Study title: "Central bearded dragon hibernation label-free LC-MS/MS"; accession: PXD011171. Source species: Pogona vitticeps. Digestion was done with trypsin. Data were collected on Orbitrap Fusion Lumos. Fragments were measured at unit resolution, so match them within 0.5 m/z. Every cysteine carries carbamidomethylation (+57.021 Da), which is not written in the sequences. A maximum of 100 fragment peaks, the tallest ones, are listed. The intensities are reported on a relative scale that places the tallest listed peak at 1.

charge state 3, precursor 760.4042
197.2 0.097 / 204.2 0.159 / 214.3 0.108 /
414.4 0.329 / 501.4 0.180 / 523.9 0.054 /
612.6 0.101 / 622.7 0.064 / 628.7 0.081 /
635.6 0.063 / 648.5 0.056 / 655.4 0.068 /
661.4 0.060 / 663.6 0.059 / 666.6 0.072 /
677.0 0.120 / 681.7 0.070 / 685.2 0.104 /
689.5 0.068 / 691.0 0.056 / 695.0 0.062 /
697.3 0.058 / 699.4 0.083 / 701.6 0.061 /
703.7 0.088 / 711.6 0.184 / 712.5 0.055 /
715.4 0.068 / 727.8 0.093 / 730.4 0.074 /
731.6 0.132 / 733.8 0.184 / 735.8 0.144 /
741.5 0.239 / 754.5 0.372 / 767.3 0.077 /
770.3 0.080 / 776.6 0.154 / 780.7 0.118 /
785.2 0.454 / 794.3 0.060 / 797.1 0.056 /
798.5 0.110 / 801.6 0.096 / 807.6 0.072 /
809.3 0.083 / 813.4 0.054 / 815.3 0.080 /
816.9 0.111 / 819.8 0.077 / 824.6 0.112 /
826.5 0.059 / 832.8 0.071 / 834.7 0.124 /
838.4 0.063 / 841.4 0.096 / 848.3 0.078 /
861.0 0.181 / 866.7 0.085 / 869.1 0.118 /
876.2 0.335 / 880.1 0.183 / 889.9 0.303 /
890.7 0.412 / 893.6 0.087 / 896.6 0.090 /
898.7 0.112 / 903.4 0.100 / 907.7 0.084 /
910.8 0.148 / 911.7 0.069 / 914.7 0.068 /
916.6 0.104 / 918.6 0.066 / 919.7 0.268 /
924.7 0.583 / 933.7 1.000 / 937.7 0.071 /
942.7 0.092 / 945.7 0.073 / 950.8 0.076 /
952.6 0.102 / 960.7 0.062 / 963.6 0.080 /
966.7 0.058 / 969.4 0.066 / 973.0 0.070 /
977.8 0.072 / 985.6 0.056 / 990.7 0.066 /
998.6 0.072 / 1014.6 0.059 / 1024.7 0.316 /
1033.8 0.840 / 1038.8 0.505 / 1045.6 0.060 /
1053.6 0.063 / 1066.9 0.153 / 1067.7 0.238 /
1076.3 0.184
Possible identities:
- GRPPIRTQTSEEESPISPLGK | confident
Mods: none
Chemical formula: C97H163N29O34
Monoisotopic mass: 2278.1917 Da
Error: -0.4 ppm
Cleavages seen: 9 of 20
From protein: Protein bassoon isoform X1 (BSN, A0ABM5FKL8)
Position in protein: 3554-3574
Neutral mass: 2278.191 Da
Ion assignments:
- b2-NH3, 197.2
- y2, 204.2
- b2, 214.3
- y4, 414.4
- y5, 501.4
- b11(2+), 612.6
- b12(2+), 677.0
- y7, 711.6
- y7 13C, 712.5
- b13(2+) or y20(3+), 741.5
- precursor-H2O(3+), 754.5
- b14(2+), 785.2
- y8, 798.5
- b15-H2O(2+), 824.6
- y16(2+), 880.1
- b16(2+), 889.9
- b17-H2O(2+), 924.7
- b17(2+), 933.7
- b9-NH3, 990.7
- y19-H2O(2+), 1024.7
- y19(2+), 1033.8
- b19(2+), 1038.8